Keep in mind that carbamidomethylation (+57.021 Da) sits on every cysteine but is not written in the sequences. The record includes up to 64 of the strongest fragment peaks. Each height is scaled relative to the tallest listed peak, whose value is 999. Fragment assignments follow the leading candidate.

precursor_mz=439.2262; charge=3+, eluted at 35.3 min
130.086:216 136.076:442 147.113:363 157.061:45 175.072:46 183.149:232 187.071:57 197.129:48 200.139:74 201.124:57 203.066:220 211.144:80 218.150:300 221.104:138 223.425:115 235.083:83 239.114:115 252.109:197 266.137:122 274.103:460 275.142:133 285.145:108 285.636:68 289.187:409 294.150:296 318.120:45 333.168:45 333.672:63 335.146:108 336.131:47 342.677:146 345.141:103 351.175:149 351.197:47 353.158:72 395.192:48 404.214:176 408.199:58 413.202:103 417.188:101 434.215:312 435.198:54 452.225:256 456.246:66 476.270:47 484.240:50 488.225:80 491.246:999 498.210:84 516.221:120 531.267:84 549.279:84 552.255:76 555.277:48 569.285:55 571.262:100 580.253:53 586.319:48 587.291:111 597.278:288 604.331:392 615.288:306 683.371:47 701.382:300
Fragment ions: y5 at 491.246, SDA internal at 274.103, imm. Y at 136.076, y3 at 289.187, y6 at 604.331, y1 at 147.113, b4-H2O at 434.215, b5 at 615.288, y7 at 701.382, y2 at 218.150, b5-H2O at 597.278, b4 at 452.225, PL-CO internal at 183.149, SD internal at 203.066, y1-NH3 at 130.086, NH internal at 252.109, y4 at 404.214, b3 at 351.175, HT-H2O internal at 221.104, NHTY internal at 516.221, HT internal at 239.114, a5 at 587.291, NHT-H2O internal at 335.146, SDAA internal at 345.141, PLSD internal at 413.202, PL internal at 211.144, y2-H2O at 200.139, NHT internal at 353.158, y2-NH3 at 201.124, DA internal at 187.071, b4-NH3 at 435.198, PLSDA internal at 484.240, PLSDAA internal at 555.277, y6-H2O at 586.319, y7++ at 351.197, y7-H2O at 683.371, SD-CO internal at 175.072, b3-H2O at 333.168
First choice: VNHTYPLSDAAK
Certainty: 99%
Alternative assignments: none found
Modified residues: none; Theoretical neutral mass: 1314.6568 Da; Share of listed intensity explained: 77%; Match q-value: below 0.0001; Source protein: Probable quinone oxidoreductase (KK1_028210, A0A151S5F2); Location: 295-306; Taxon: Cajanus cajan; Neutral mass: 1314.657 Da; Order taken from the database: V1-H3

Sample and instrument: organism=Cajanus cajan. Conditions of this sample: material: leaf. Protease: trypsin. Source instrument: Q Exactive HF.